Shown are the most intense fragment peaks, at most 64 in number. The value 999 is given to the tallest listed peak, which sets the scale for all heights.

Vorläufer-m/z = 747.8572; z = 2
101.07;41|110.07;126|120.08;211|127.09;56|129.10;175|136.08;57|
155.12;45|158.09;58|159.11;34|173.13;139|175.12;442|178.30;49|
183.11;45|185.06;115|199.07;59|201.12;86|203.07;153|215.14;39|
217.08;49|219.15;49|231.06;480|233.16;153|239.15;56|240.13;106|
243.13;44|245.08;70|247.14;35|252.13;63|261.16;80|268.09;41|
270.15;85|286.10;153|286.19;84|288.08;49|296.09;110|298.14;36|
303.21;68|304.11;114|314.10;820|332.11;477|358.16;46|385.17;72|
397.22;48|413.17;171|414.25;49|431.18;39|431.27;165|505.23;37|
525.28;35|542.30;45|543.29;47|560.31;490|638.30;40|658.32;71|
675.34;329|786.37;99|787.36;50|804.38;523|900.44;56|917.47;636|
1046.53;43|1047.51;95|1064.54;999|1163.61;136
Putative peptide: DDTVFLEDEQKR
Probability: 99%
Chemical formula: C63H99N17O25
Error: +0.0 ppm
Matched intensity: 84%
Bond coverage: 10 of 11
Protein match: protein-glutamine gamma-glutamyltransferase (O3P69_015979, A0AAW0T978)
Position in protein: 197-208
Stretches of unproven order: none
Ions assigned: Imm-Q (101.07); Imm-F (120.08); y1-NH3+ (158.09); int(TV-CO) (173.13); y1+ (175.12); int(TV-H2O) (183.11); int(DT-H2O) (199.07); int(TV) (201.12); a2+ (203.07); int(LE-CO) (215.14); int(DT) (217.08); int(VF-CO) (219.15); b2+ (231.06); int(FL-CO) (233.16); int(LE) (243.13); int(ED) (245.08); int(VF) (247.14); int(FL) (261.16); y2-NH3+ (286.19); y2+ (303.21); a3+ (304.11); b3-H2O+ (314.10); b3+ (332.11); int(LED) (358.16); b4-H2O+ (413.17); y3-NH3+ (414.25); b4+ (431.18); y3+ (431.27); int(FLED) (505.23); y4-H2O+ (542.30); y4-NH3+ (543.29); y4+ (560.31); y5-NH3+ (658.32); y5+ (675.34); y6-H2O+ (786.37); y6-NH3+ (787.36); y6+ (804.38); y7-NH3+ (900.44); y7+ (917.47); y8-H2O+ (1046.53); y8-NH3+ (1047.51); y8+ (1064.54); y9+ (1163.61)

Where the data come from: The origin of the sample is Scylla paramamosain. Gill proteins extracted with 8 M urea and sonication, cleaned up, separated by SDS-PAGE in five fractions, in-gel trypsin digestion, fractions pooled; C18 nanoLC with 194 min gradient on Orbitrap Fusion Lumos, DDA HCD; MaxQuant LFQ. enzyme=trypsin. Instrument: Orbitrap Fusion Lumos, HCD.